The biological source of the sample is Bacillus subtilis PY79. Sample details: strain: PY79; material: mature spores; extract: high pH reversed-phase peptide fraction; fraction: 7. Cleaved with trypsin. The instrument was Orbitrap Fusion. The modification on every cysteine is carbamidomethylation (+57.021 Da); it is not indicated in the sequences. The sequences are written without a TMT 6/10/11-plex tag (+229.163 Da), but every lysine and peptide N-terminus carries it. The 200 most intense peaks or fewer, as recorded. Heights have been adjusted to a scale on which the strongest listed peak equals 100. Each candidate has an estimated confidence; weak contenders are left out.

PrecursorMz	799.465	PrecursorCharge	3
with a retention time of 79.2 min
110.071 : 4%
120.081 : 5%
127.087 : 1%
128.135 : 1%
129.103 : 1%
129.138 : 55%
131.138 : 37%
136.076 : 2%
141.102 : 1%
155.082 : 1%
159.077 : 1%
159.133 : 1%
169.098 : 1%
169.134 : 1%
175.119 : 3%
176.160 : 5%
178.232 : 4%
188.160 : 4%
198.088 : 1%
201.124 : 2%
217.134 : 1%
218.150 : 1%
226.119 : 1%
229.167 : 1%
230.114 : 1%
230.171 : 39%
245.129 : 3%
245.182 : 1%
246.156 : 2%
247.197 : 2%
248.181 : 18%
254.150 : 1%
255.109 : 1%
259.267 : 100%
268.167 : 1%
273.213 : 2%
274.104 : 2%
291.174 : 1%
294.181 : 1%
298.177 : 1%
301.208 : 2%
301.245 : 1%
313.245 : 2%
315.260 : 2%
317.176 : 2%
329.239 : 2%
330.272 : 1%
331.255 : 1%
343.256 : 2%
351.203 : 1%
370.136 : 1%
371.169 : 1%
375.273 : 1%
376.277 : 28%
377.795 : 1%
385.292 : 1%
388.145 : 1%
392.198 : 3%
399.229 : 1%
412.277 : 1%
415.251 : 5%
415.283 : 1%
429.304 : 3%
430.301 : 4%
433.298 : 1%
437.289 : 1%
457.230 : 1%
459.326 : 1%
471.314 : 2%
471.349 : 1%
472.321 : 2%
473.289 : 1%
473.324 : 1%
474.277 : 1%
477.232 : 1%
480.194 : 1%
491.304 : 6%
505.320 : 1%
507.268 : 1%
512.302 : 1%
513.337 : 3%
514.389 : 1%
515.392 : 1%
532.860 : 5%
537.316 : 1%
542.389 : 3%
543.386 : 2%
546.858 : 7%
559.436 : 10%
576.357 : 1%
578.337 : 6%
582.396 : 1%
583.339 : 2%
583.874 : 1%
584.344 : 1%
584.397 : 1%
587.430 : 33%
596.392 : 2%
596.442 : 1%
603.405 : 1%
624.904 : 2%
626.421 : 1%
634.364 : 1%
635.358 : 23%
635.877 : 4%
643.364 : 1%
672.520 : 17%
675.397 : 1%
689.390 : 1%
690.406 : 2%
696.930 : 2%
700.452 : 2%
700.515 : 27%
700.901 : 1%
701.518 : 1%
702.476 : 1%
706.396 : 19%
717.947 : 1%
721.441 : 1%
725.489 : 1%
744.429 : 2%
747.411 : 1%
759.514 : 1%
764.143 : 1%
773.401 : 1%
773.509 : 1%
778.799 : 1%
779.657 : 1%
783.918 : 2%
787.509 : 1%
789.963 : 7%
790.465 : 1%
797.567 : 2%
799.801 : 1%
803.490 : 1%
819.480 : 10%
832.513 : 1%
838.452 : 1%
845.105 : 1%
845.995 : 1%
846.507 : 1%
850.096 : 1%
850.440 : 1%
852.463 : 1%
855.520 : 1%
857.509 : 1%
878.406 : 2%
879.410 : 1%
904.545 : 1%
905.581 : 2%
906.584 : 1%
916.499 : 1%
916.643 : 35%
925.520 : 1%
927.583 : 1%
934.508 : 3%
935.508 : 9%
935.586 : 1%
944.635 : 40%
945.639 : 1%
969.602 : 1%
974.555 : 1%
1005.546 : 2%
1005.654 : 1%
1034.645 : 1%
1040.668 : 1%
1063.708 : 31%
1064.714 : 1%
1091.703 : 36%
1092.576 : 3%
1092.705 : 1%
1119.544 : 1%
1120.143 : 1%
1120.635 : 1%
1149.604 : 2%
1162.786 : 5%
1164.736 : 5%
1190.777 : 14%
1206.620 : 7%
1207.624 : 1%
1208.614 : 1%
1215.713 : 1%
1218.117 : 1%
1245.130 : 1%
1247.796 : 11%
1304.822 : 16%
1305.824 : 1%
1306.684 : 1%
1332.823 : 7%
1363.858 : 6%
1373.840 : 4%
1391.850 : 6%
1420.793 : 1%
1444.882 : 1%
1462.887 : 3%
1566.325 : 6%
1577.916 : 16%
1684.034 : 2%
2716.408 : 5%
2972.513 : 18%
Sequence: KIPFFVGGSADLAGSN[Deamidated]K - 99%
Mods: deamidation on N16; Formula: C102[13C]12H181N22[15N]3O30; Monoisotopic mass: 2395.3720 Da; Matched intensity: 61%; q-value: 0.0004; Protein: Transketolase (tkt, P45694); Protein positions: 370-386; Taxon: Bacillus subtilis; Neutral mass: 2395.373 Da; Order taken from the database: none
Ion assignments: 120.081 -> F immonium, 128.135 -> reporter, 129.138 -> reporter, 131.138 -> reporter, 159.077 -> int. SA, 217.134 -> int. PF-CO, 230.171 -> whole tag, 245.129 -> int. PF, 246.156 -> y2++, 274.104 -> int. SAD, 376.277 -> y1, 392.198 -> int. PFF, 474.277 -> y2-NH3, 491.304 -> y2, 559.436 -> a1, 578.337 -> y3, 587.430 -> b1, 635.358 -> y4, 672.520 -> a2, 700.515 -> b2, 701.518 -> b2 isotope, 706.396 -> y5, 797.567 -> b3, 819.480 -> y6, 845.995 -> b12++, 916.499 -> y7-H2O, 916.643 -> a4, 934.508 -> y7, 944.635 -> b4, 945.639 -> b4 isotope, 1005.546 -> y8, 1063.708 -> a5, 1064.714 -> a5 isotope, 1091.703 -> b5, 1092.576 -> y9, 1092.705 -> b5 isotope, 1149.604 -> y10, 1162.786 -> a6, 1190.777 -> b6, 1206.620 -> y11, 1207.624 -> y11 isotope, 1247.796 -> b7, 1304.822 -> b8, 1305.824 -> b8 isotope, 1363.858 -> a9, 1373.840 -> b9-H2O, 1391.850 -> b9, 1444.882 -> b10-H2O, 1462.887 -> b10, 1577.916 -> b11